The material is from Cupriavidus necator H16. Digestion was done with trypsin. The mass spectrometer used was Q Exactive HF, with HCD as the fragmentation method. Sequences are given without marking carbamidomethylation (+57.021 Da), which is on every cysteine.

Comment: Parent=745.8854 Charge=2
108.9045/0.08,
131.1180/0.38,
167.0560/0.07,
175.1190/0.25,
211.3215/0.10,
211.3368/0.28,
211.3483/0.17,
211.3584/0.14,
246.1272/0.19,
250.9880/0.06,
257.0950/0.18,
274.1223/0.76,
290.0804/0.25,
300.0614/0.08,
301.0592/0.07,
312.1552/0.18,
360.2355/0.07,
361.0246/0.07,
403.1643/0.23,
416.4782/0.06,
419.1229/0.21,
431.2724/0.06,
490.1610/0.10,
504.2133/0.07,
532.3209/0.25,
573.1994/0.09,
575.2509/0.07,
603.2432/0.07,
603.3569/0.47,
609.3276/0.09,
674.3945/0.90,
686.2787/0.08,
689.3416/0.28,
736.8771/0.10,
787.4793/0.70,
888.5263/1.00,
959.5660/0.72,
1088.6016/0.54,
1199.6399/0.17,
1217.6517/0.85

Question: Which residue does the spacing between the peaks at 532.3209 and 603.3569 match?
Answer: Here the gap is 71.0360, a match for alanine (A) with its residue mass of 71.0371.

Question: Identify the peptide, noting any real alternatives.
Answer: LCEEATLAATAGKR (99%)

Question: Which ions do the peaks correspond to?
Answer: [(175.1190, "y1"), (246.1272, "a2"), (274.1223, "b2"), (290.0804, "internal-CE"), (360.2355, "y3"), (403.1643, "b3"), (419.1229, "internal-CEE"), (431.2724, "y4"), (490.1610, "internal-CEEA"), (532.3209, "y5"), (575.2509, "a5"), (603.2432, "b5"), (603.3569, "y6"), (609.3276, "y12^2+"), (674.3945, "y7"), (686.2787, "b6-H2O"), (689.3416, "y13^2+"), (736.8771, "p-H2O^2+"), (787.4793, "y8"), (888.5263, "y9"), (959.5660, "y10"), (1088.6016, "y11"), (1199.6399, "y12-H2O"), (1217.6517, "y12")]

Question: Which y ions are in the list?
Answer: y1, y3, y4, y5, y6, y7, y8, y9, y10, y11, y12 and y13.

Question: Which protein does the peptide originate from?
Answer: Carbohydrate kinase (frcK, Q0K134), residues 141 to 154.

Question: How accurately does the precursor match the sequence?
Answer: Calculation gives m/z 745.8852, hence an error of +0.2 ppm.

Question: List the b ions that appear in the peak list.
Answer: b2, b3 and b5.